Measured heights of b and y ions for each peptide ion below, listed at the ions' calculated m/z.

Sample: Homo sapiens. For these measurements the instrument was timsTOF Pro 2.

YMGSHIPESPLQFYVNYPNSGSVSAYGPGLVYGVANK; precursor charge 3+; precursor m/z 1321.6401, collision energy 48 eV
1473.674 [100] (b27(2+))
1013.972 [94] (b17(2+))
488.283 [93] (y5)
968.992 [93] (y20(2+))
651.346 [92] (y6)
1312.145 [83] (y25(2+))
1308.695 [82] (y13)
1284.597 [70] (b23(2+))
1237.658 [68] (y12)
932.440 [64] (b16(2+))
1050.523 [63] (y21(2+))
1119.520 [63] (b19(2+))
1163.036 [59] (b20(2+))
689.308 [58] (b6)
915.403 [58] (b8)
875.419 [55] (b15(2+))
825.885 [54] (b14(2+))
1002.435 [47] (b9)
1074.594 [47] (y11)
1445.163 [47] (b26(2+))
1107.545 [46] (y22(2+))
750.414 [40] (y7)
576.224 [39] (b5)
1017.573 [22] (y10)
1212.572 [18] (b11)

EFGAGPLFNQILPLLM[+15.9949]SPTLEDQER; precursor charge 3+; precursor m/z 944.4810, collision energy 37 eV
772.885 [100] (y13(2+))
547.247 [73] (y4)
1497.810 [48] (b14)
1061.505 [42] (b10)
1007.020 [39] (y17(2+))
789.374 [37] (y6)
987.474 [35] (y8)

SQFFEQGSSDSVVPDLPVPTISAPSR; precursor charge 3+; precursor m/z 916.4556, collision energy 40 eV
216.098 [100] (b2)
675.375 [96] (y13(2+))
414.732 [91] (y8(2+))
927.526 [91] (y9)
1024.579 [83] (y10)
828.457 [82] (y8)
1349.742 [67] (y13)
918.989 [66] (y18(2+))
512.793 [58] (y10(2+))
1299.549 [48] (b12)
1055.045 [47] (y21(2+))
724.909 [44] (y14(2+))
767.336 [41] (b6)
1252.690 [41] (y12)
639.277 [29] (b5)
510.235 [18] (b4)
1398.617 [7] (b13)

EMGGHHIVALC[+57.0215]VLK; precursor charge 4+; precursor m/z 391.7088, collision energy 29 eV
260.197 [100] (y2)
623.858 [73] (y11(2+))
519.296 [43] (y4)
649.251 [38] (b6)
359.265 [36] (y3)
512.192 [36] (b5)
762.335 [33] (b7)
932.441 [31] (b9)
603.281 [6] (b11(2+))
861.404 [6] (b8)

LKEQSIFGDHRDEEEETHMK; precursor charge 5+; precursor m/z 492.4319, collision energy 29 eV
720.812 [100] (y11(2+))
880.371 [87] (y14(2+))
278.153 [82] (y2)
806.836 [56] (y13(2+))
645.302 [47] (y5)
516.260 [45] (y4)
586.320 [45] (b5)

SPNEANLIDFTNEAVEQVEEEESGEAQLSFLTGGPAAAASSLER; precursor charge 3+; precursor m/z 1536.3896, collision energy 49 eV
923.987 [100] (y19(2+))
972.511 [73] (y10)
1189.577 [71] (y24(2+))
1254.098 [69] (y25(2+))
954.453 [64] (b9)
726.342 [55] (b7)
1581.757 [52] (y31(2+))
1318.620 [51] (y26(2+))
839.426 [45] (b8)
888.468 [40] (y18(2+))
1187.601 [30] (y13)
591.310 [19] (y5)
504.278 [18] (y4)
1086.554 [18] (y12)

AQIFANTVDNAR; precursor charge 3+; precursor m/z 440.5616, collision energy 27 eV
475.226 [100] (y4)
789.385 [72] (y7)
574.294 [57] (y5)
360.199 [50] (y3)
531.293 [47] (b5)
860.422 [44] (y8)
460.255 [28] (b4)
675.342 [24] (y6)
746.383 [23] (b7)
1120.575 [15] (y10)
645.336 [12] (b6)